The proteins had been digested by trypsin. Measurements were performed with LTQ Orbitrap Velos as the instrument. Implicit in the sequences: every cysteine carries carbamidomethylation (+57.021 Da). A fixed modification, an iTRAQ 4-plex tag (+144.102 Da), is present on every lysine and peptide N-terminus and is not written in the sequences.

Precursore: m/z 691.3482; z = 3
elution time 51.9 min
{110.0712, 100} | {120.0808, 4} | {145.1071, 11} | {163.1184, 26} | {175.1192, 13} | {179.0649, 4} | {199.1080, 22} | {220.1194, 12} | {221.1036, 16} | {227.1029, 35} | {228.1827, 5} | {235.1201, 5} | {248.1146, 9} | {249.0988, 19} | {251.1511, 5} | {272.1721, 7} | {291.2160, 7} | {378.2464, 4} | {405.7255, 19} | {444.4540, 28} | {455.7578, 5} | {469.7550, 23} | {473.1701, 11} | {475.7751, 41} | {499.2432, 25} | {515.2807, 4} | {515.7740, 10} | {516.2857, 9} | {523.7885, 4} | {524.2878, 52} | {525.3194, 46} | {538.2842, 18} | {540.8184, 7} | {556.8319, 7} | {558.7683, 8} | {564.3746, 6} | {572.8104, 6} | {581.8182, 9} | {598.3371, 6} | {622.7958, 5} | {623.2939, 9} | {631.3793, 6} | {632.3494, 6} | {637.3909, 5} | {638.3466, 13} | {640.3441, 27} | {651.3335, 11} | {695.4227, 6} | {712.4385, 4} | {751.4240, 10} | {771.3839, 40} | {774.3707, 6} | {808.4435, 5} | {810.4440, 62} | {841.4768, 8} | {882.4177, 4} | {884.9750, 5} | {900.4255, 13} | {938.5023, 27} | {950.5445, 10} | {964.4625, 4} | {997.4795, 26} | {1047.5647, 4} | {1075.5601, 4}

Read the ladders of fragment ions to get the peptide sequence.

At charge 3+, a precursor m/z of 691.3482 gives a neutral mass of 2071.023 Da.

The y-ion series, read from the C-terminus, with a start of 19.018 (water plus a proton):
y1 291.2160: +272.1982 = K(+144.10)
y2 378.2464: +87.0304 = S
y3 525.3194: +147.0730 = F
y4 640.3441: +115.0247 = D
y5 771.3839: +131.0398 = M
y6 900.4255: +129.0416 = E
y7 997.4795: +97.0540 = P
Remainder from the last y ion to MH+: 1074.55 = unidentified residues

b ladder, read from the N-terminal end, beginning with a proton (1.007):
b2 564.3746: +563.3673 = maybe F + K(+144.10), after taking off the terminal +144.10; order not shown
b3 695.4227: +131.0481 = M
b4 810.4440: +115.0213 = D
b5 938.5023: +128.0583 = Q
b6 1075.5601: +137.0578 = H

What the steps support is <gap 563.3673>MDQHPEMDFSK; they leave the rest open.

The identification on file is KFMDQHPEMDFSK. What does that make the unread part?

Gap 563.3673 -> (+144.10)-K(+144.10)F (563.368)
Whole peptide: calculated 2071.023 Da, measured 2071.023.

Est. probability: 0.99
Peak annotations: imm. H at 110.07; b4 at 810.44; y3 at 525.32; y5 at 771.38; internal PE at 227.10; y4 at 640.34; b5 at 938.50; y7 at 997.48; y7^2 at 499.24; b5^2 at 469.76; internal PE-CO at 199.11; b4^2 at 405.73; b6^2 at 538.28; y6 at 900.43; internal PEMD at 473.17; b8^2 at 651.33; y9-NH3^2 at 623.29; y8-H2O^2 at 558.77; y1 at 291.22; b3 at 695.42; b2 at 564.37; b10^2 at 774.37; internal HP at 235.12; y9-H2O^2 at 622.80; y6-H2O at 882.42; imm. F at 120.08; y2 at 378.25; a6 at 1047.56; b6 at 1075.56